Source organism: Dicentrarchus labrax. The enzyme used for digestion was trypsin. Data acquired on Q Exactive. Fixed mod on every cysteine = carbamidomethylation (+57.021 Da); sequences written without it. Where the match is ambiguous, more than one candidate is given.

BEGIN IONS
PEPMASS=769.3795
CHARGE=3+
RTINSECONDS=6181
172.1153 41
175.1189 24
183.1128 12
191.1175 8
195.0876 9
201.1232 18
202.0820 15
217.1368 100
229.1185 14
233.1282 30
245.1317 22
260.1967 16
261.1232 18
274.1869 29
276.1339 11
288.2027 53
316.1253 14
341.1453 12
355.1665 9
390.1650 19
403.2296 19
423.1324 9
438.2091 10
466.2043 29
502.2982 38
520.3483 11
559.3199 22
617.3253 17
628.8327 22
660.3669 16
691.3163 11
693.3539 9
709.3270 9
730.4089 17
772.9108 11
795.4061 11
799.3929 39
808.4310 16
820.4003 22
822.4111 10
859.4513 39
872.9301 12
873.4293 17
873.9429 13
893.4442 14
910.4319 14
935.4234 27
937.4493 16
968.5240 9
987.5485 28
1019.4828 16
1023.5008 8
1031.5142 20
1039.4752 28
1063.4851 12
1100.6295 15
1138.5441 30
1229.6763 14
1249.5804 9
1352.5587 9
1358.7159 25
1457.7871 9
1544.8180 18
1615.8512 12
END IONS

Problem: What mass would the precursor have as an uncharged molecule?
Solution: From (m/z − 1.00728) × 3 we get 2305.117 Da.

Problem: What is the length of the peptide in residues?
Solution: Peptide length = 20 residues.

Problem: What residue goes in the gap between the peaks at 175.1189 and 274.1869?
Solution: A difference of 99.0680 is observed; it matches valine (V), residue mass 99.0684.

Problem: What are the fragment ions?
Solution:
- y1, 175.1189
- y2, 274.1869
- y3, 403.2296
- y4, 502.2982
- y5, 617.3253
- y6, 730.4089
- y7, 859.4513
- y8, 987.5485
- y9, 1100.6295
- y10, 1229.6763
- y11, 1358.7159
- y12, 1457.7871
- y13, 1544.8180
- y13++, 772.9108
- y14, 1615.8512
- y14++, 808.4310
- y15++, 873.9429
- y18++, 1031.5142
- b2, 245.1317
- a2, 217.1368
- int SNN, 316.1253

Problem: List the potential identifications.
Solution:
1) MLSNNMASVEELKEIDVEVR, probability 90%

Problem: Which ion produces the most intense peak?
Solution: The peak at m/z 217.1368 comes from a2, that is, the first 2 residues (ML), charge 1+, minus CO.